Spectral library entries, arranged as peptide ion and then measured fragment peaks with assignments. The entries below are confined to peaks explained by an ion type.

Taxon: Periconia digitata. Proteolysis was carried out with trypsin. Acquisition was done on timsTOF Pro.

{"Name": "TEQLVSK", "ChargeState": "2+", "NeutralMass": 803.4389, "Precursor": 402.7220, "mz": [231.10,234.14,333.21,359.15,393.71,446.30,556.34,574.35,685.38,686.37,703.39], "intensity": [40,107,214,109,30,61,125,999,163,79,632], "assignment": ["b2","y2","y3","b3","precursor-H2O^2","y4","y5-H2O","y5","y6-H2O","y6-NH3","y6"]}
Reliability: probable